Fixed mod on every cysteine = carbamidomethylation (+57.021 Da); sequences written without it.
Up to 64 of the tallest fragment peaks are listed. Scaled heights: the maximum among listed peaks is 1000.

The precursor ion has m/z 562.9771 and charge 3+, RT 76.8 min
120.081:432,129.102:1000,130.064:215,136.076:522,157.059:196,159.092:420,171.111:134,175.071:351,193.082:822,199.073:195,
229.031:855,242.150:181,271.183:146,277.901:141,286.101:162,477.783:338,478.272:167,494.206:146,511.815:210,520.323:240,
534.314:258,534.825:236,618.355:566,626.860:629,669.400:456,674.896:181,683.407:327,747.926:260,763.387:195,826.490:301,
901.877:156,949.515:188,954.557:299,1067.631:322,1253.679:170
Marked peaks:
- y2, 193.082
- b10²⁺, 626.860
- b10-NH3²⁺, 618.355
- imm. W, 159.092
- y2-H2O, 175.071
- b7²⁺, 477.783
- b11²⁺, 683.407
- b8, 1067.631
- b6, 826.490
- b7, 954.557
- b12²⁺, 747.926
- b8²⁺, 534.314
- b11-NH3²⁺, 674.896
- internal-QL, 242.150
- internal-GL, 171.111
Peptide: KRLLWEQLQGLESS
Match confidence: highly likely
PTMs: none; Formula: C75H123N21O23; Precursor mass error: -0.4 ppm; Share of listed intensity explained: 47%; Bonds covered: 6 of 13; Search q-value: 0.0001; From protein: GRIP1-associated protein 1 (GRIPAP1, Q4V328); Protein positions: 203-216; Taxon: Homo sapiens; Residues the ladder does not order: K1-E6, Q9-G10

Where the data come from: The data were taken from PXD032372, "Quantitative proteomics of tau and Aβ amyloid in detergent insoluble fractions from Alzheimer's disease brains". The sample originates from Homo sapiens. Experimental condition: material: frontal cortex; clinical group: Alzheimer's disease. Proteolysis was carried out with Lys-N. The instrument was Orbitrap Eclipse, and the fragmentation method was HCD.